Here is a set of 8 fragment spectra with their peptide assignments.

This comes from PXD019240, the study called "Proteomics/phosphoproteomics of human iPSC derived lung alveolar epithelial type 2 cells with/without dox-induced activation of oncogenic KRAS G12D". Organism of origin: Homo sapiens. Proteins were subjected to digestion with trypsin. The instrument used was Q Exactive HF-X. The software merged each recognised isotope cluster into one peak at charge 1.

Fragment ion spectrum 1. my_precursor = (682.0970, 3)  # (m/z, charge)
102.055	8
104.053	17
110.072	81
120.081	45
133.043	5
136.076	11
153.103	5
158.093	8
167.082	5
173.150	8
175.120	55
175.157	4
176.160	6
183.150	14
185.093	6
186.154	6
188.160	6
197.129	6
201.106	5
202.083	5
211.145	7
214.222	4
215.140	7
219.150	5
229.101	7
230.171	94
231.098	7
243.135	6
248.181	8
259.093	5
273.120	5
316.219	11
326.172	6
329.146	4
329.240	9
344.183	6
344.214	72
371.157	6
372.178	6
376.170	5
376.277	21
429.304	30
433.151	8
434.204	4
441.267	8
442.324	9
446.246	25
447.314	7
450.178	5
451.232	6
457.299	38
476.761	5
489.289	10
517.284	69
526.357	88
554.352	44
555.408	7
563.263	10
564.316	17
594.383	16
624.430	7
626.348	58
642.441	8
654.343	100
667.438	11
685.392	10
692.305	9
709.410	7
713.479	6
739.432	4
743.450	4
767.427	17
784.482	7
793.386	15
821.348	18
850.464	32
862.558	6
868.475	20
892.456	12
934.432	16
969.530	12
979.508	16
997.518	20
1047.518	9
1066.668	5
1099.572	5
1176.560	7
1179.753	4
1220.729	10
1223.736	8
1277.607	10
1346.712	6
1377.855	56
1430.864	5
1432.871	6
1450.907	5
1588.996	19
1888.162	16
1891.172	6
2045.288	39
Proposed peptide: (+229.16)-NIPIPTLK(+229.16)DFAK(+229.16)
Certainty: 0.99
Calculated mass: 2043.2701 Da
Mass error: -0.4 ppm
Intensity explained: 34%
Bonds covered: 10 of 11
From protein: Tropomodulin-3 (TMOD3, Q9NYL9)
Position in protein: 210-221
Species: Homo sapiens
Ions assigned: 376.277 y1 | 447.314 y2 | 594.383 y3 | 709.410 y4 | 1066.668 y5 | 1179.753 y6 | 1377.855 y8 | 344.214 b1 | 457.299 b2 | 554.352 b3 | 667.438 b4 | 1450.907 b9 | 316.219 a1 | 429.304 a2 | 526.357 a3 | 784.482 int PTLK(+229.16)D | 120.081 immonium F | 230.171 intact tag

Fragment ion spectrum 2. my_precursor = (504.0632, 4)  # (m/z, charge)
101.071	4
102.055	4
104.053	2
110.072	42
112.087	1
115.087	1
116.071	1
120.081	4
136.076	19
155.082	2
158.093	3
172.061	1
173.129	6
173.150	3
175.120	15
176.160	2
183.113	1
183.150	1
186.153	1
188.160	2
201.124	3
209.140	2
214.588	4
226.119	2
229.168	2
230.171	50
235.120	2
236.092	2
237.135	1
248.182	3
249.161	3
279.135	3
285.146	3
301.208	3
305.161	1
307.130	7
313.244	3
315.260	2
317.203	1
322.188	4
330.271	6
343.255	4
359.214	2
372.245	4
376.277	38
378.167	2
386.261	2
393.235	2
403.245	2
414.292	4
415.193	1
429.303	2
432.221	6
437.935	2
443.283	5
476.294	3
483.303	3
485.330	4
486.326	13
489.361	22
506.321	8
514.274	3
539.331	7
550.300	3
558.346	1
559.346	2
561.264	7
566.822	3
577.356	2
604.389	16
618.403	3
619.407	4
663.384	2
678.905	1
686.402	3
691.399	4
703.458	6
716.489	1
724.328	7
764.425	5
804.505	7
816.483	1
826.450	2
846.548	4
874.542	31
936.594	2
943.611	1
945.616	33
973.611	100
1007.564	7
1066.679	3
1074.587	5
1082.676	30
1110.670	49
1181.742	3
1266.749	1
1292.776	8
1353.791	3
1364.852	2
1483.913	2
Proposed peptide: (+229.16)-ETGK(+229.16)VHVTVDLK(+229.16)
Certainty: 0.99
Calculated mass: 2012.2239 Da
Mass error: -0.1 ppm
Intensity explained: 63%
Bonds covered: 9 of 11
From protein: GDP-mannose 4,6 dehydratase (GMDS, O60547)
Position in protein: 311-322
Species: Homo sapiens
Ions assigned: 376.277 y1 | 489.361 y2 | 604.389 y3 | 703.458 y4 | 804.505 y5 | 359.214 b1 | 874.542 b4 | 973.611 b5 | 1110.670 b6 | 443.283 y6-H2O++ | 1292.776 b8-H2O | 846.548 a4 | 945.616 a5 | 1082.676 a6 | 173.129 int VT-CO | 183.113 int VT-H2O | 201.124 int VT | 209.140 int VH-CO | 237.135 int VH | 102.055 immonium E | 110.072 immonium H | 230.171 intact tag

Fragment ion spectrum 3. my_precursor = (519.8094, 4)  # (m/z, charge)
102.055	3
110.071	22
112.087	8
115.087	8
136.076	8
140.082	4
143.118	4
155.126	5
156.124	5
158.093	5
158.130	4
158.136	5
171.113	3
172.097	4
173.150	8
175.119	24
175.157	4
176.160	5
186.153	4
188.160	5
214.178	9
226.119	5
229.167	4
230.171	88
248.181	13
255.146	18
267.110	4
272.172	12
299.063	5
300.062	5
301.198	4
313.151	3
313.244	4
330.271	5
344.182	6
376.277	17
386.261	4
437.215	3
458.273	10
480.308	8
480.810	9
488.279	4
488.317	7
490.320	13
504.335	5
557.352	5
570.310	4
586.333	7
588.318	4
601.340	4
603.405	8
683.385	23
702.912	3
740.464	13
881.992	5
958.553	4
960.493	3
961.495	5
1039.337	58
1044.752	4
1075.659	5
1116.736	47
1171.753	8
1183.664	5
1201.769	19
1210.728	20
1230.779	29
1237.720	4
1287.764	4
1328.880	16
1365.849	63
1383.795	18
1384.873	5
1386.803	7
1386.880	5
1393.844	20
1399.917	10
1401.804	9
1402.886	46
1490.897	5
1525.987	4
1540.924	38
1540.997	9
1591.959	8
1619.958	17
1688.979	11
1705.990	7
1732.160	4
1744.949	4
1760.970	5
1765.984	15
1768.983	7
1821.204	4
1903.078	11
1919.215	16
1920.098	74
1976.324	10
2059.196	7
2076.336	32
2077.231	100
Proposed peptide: (+229.16)-GK(+229.16)K(+229.16)DNYPQSVPR
Certainty: 0.99
Calculated mass: 2075.2096 Da
Mass error: -0.5 ppm
Intensity explained: 29%
Bonds covered: 8 of 11
From protein: Unconventional myosin-Ic (MYO1C, O00159)
Position in protein: 883-894
Species: Homo sapiens
Ions assigned: 175.119 y1 | 272.172 y2 | 458.273 y4 | 586.333 y5 | 683.385 y6 | 960.493 y8 | 1116.736 b4 | 1230.779 b5 | 1393.844 b6 | 1490.897 b7 | 1705.990 b9 | 158.093 y1-NH3 | 255.146 y2-NH3 | 1365.849 a6 | 112.087 immonium R-NH3 | 136.076 immonium Y | 230.171 intact tag

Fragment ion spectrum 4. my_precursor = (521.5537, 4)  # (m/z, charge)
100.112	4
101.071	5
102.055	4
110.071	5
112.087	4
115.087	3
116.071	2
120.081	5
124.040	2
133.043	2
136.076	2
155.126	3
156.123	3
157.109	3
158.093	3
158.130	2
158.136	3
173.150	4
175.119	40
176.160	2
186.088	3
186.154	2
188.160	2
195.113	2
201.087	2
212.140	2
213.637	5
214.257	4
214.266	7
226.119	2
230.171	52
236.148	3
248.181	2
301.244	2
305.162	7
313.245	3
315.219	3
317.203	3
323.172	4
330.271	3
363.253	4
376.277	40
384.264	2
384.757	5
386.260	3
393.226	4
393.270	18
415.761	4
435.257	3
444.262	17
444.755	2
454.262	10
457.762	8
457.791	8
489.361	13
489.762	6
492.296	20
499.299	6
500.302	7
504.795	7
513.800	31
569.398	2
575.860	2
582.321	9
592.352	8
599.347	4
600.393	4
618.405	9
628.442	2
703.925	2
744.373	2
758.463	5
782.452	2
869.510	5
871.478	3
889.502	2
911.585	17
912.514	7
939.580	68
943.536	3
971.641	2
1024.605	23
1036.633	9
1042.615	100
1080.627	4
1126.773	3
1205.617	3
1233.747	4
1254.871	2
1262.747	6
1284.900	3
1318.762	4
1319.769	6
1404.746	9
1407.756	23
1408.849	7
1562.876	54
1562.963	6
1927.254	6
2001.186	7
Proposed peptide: (+229.16)-SHQK(+229.16)PPQGM(+15.99)EIK(+229.16)
Certainty: 0.99
Calculated mass: 2082.1864 Da
Mass error: -0.4 ppm
Intensity explained: 31%
Bonds covered: 9 of 11
From protein: Phosphoacetylglucosamine mutase (PGM3, O95394)
Position in protein: 256-267
Species: Homo sapiens
Ions assigned: 376.277 y1 | 489.361 y2 | 618.405 y3 | 317.203 b1 | 454.262 b2 | 582.321 b3 | 939.580 b4 | 1036.633 b5 | 1318.762 b8 | 600.393 y3-H2O | 758.463 y5-CH4SO | 1080.627 y8-CH4SO | 911.585 a4 | 323.172 int PPQ | 101.071 immonium Q | 102.055 immonium E | 110.071 immonium H | 230.171 intact tag | 1319.769 b8 isotope

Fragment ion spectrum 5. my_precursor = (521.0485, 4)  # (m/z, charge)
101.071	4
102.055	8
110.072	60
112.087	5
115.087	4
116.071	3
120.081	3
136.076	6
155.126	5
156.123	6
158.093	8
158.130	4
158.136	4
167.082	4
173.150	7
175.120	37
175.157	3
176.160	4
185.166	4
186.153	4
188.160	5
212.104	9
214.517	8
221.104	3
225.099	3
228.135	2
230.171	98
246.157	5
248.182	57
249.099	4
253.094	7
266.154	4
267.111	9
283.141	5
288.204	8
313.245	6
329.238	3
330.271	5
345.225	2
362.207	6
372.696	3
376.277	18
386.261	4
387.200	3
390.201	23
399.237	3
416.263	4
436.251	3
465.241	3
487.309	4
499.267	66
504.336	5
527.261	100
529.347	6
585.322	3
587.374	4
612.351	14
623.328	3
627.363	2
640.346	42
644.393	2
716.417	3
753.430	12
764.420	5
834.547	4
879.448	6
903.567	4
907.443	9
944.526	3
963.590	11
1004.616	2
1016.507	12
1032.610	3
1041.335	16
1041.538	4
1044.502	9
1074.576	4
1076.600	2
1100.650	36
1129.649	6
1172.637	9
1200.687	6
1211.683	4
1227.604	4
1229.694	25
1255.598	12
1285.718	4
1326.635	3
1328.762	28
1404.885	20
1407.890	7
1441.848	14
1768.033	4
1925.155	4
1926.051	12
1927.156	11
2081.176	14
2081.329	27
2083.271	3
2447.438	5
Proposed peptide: (+229.16)-VC(+57.02)EGPK(+229.16)AVAAPRPDR
Certainty: 0.90
Calculated mass: 2080.1617 Da
Mass error: +1.5 ppm
Intensity explained: 18%
Bonds covered: 5 of 14
From protein: Cold shock domain-containing protein E1 (CSDE1, O75534)
Position in protein: 738-752
Species: Homo sapiens
Ions assigned: 175.120 y1 | 387.200 y3 | 329.238 b1 | 1129.649 b6 | 1200.687 b7 | 158.093 y1-NH3 | 623.328 y5-NH3 | 764.420 y7-H2O | 2081.176 parent | 102.055 immonium E | 112.087 immonium R-NH3 | 230.171 intact tag

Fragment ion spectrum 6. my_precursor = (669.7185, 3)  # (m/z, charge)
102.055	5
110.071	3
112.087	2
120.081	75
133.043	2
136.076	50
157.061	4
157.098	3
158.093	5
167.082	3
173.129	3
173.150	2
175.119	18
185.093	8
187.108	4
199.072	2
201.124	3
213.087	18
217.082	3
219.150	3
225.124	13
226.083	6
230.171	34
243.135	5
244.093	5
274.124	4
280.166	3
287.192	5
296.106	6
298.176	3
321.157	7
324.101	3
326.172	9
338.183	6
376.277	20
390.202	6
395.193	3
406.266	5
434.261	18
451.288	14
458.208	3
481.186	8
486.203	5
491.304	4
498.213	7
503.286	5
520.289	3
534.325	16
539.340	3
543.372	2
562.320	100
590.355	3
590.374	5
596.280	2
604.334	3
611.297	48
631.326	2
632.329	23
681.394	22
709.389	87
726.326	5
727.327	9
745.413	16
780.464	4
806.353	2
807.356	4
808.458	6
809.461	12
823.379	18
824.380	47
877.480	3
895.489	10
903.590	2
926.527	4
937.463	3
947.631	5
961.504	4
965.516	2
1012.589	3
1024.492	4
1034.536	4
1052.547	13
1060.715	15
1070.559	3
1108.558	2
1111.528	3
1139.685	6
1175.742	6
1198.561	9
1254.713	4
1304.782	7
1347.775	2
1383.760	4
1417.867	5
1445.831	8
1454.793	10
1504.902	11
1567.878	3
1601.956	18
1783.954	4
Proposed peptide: (+42.01)-SLYPSLEDLK(+229.16)VDK(+229.16)
Certainty: 0.99
Calculated mass: 2006.1342 Da
Mass error: -0.2 ppm
Intensity explained: 28%
Bonds covered: 11 of 12
From protein: Syntenin-1 (SDCBP, O00560)
Position in protein: 2-14
Species: Homo sapiens
Ions assigned: 376.277 y1 | 491.304 y2 | 590.374 y3 | 947.631 y4 | 1060.715 y5 | 1175.742 y6 | 1304.782 y7 | 1417.867 y8 | 1504.902 y9 | 1601.956 y10 | 243.135 b2 | 709.389 b10++ | 225.124 b2-H2O | 102.055 a1 | 280.166 int PSL-H2O | 298.176 int PSL | 136.076 immonium Y | 230.171 intact tag

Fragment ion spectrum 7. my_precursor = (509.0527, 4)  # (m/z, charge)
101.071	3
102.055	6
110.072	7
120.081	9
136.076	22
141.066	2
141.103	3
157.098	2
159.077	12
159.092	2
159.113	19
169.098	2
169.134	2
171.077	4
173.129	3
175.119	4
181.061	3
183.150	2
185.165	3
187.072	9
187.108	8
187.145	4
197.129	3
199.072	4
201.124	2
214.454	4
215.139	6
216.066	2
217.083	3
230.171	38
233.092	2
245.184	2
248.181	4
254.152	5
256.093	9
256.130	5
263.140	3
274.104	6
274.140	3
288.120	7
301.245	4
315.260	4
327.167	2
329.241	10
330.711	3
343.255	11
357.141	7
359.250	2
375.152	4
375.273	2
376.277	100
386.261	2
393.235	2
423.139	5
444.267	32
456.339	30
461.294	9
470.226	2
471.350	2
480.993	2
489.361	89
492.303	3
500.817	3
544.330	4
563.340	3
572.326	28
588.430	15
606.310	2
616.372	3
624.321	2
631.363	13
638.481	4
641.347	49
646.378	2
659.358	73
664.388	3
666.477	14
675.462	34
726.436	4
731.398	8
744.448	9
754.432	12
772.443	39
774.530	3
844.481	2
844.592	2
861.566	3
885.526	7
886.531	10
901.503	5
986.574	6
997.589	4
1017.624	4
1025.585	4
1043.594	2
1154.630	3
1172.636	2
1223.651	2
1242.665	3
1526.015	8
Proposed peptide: (+229.16)-VDQSILTGESVSVIK(+229.16)
Certainty: 0.99
Calculated mass: 2032.1822 Da
Mass error: -0.2 ppm
Intensity explained: 73%
Bonds covered: 14 of 14
Ions assigned: 376.277 y1 | 489.361 y2 | 245.184 y2++ | 588.430 y3 | 675.462 y4 | 774.530 y5 | 861.566 y6 | 329.241 b1 | 444.267 b2 | 572.326 b3 | 659.358 b4 | 772.443 b5 | 885.526 b6 | 986.574 b7 | 1043.594 b8 | 1172.636 b9 | 359.250 y1-NH3 | 471.350 y2-H2O | 641.347 b4-H2O | 754.432 b5-H2O | 1025.585 b8-H2O | 1154.630 b9-H2O | 301.245 a1 | 544.330 a3 | 631.363 a4 | 744.448 a5 | 141.066 int TG-H2O | 159.077 int TG | 159.113 int SV-CO | 169.098 int SV-H2O | 173.129 int SI-CO | 187.072 int GE | 187.108 int SV | 187.145 int LT-CO | 197.129 int LT-H2O | 199.072 int ES-H2O | 201.124 int SI | 215.139 int LT | 217.083 int ES | 256.093 int GES-H2O | 256.130 int SVS-H2O | 274.104 int GES | 274.140 int SVS | 288.120 int TGE | 375.152 int TGES | 101.071 immonium Q | 102.055 immonium E | 230.171 intact tag

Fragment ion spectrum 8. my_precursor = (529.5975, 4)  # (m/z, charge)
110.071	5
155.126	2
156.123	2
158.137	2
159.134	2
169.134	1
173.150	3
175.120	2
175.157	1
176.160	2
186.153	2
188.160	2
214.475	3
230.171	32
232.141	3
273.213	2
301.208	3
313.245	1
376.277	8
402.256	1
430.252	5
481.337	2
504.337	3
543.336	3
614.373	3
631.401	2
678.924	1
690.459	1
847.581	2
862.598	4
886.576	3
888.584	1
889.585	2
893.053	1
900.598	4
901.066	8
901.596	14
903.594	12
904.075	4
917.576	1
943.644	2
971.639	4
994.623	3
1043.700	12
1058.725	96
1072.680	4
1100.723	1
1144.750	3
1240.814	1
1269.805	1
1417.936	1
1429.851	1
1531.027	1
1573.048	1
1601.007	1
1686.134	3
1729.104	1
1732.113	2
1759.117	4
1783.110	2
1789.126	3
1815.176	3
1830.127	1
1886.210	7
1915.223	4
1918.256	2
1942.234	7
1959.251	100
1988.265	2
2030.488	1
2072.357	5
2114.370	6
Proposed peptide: (+229.16)-AELAK(+229.16)TPVNK(+229.16)K(+229.16)
Certainty: 0.90
Calculated mass: 2114.3599 Da
Mass error: +0.5 ppm
Intensity explained: 20%
Bonds covered: 8 of 10
From protein: DNA-dependent protein kinase catalytic subunit (PRKDC, P78527)
Position in protein: 3594-3604
Species: Homo sapiens
Ions assigned: 376.277 y1 | 847.581 y3 | 1043.700 y5 | 1144.750 y6 | 1573.048 y8 | 1686.134 y9 | 1815.176 y10 | 301.208 b1 | 430.252 b2 | 543.336 b3 | 614.373 b4 | 971.639 b5 | 1072.680 b6 | 273.213 a1 | 402.256 a2 | 230.171 intact tag